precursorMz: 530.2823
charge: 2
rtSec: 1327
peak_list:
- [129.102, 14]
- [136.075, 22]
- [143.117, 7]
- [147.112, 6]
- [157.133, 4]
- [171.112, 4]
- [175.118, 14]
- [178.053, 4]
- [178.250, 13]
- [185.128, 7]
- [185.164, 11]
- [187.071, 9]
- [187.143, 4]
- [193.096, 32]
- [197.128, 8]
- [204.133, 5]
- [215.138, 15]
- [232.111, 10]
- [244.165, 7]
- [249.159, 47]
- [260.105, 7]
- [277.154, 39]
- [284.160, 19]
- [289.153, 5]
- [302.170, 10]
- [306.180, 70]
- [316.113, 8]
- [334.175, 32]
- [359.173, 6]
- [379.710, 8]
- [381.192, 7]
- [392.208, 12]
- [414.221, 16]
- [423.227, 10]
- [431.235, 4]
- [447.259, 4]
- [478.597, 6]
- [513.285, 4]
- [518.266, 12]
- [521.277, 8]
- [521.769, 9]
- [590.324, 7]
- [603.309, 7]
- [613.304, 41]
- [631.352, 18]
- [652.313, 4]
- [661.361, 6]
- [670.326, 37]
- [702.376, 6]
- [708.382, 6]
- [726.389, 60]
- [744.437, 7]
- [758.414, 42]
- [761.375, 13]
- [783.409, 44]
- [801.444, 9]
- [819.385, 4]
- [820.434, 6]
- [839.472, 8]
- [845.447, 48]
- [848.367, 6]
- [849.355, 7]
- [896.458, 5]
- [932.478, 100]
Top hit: YLIGTGGH[Carbamidomethyl]GK, medium, 70%
Precursor neutral mass: 1058.550 Da
Explained peaks: y1 147.112, y2 204.133, y6 613.304, y7 670.326, y8 783.409, y8(2+) 392.208, b2 277.154, b4 447.259, y1-H2O 129.102, y7-H2O 652.313, a2 249.159, parent-H2O(2+) 521.277, parent-NH3(2+) 521.769, imm(Y) 136.075

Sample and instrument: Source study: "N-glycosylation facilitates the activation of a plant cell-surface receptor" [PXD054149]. Material from Arabidopsis thaliana was analysed. Recorded for this sample: material: seedlings, MIK2-HA gel band; genotype: 35S::MIK2-HA overexpression; time: 2 weeks; medium: 1/2 MS plates; extract: anti-HA immunoprecipitation, in-gel trypsin digest. enzyme=trypsin. The mass spectrometer used was Orbitrap Fusion Lumos, with HCD as the fragmentation method.